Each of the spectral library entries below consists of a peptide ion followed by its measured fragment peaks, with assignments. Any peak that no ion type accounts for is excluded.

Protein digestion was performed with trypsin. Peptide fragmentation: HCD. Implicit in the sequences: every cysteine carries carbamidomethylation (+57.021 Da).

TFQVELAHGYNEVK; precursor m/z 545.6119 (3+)
120.081 495 imm F
129.102 159 y1-H2O
130.087 128 y1-NH3
147.113 208 y1
200.140 125 QV-CO internal
201.124 53 VE-CO internal
221.129 999 a2
228.135 51 QV internal
229.119 80 VE internal
244.094 80 NE internal
246.181 146 y2
249.123 101 b2
357.178 65 QVE internal
423.708 83 y7^2+
515.772 59 y9^2+
571.283 58 y10-H2O^2+
629.825 102 y11^2+
684.849 72 y12-H2O^2+
685.344 175 y12-NH3^2+
709.351 198 y6
917.449 118 y8
1159.578 85 y10
Match probability: 0.99

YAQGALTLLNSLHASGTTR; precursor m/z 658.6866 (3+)
136.076 999 imm Y
175.119 163 y1
187.144 152 LT-CO internal
201.124 108 SL internal
207.113 485 a2
215.139 152 LT internal
235.108 236 b2
257.125 168 AQG internal
363.166 116 b3
365.185 141 y7^2+
521.268 267 y5
578.807 260 y11^2+
592.305 495 y6
635.351 181 y12^2+
685.873 289 y13^2+
729.364 649 y7
742.414 138 y14^2+
806.445 189 y16^2+
842.448 163 y8
861.964 117 y17-NH3^2+
929.479 263 y9
1043.524 504 y10
1156.606 355 y11
1269.694 168 y12
1370.750 107 y13
Match probability: 0.99

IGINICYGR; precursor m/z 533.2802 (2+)
86.097 999 imm L/I
87.056 23 imm N
136.076 74 imm Y
143.118 73 a2
171.113 85 b2
175.119 63 y1
200.140 41 IN-CO internal
228.135 55 IN internal
232.140 29 y2
285.156 30 GIN internal
395.204 45 y3
398.240 26 b4
555.235 169 y4
668.319 89 y5
782.362 199 y6
895.446 28 y7
952.466 157 y8
Match probability: 0.99

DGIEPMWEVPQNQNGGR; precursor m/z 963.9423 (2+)
159.092 59 imm W
175.119 65 y1
201.106 71 PM-CO internal
229.100 98 PM internal
258.145 59 a3
286.140 77 b3
318.126 39 MW internal
403.202 38 y4
415.184 98 b4
447.167 38 MWE internal
531.262 36 y5
544.223 191 EPMW internal
643.289 98 PMWEV internal
645.298 48 y6
870.418 999 y8
969.481 177 y9
1098.537 201 y10
1284.606 136 y11
1512.705 232 y13
Match probability: 0.99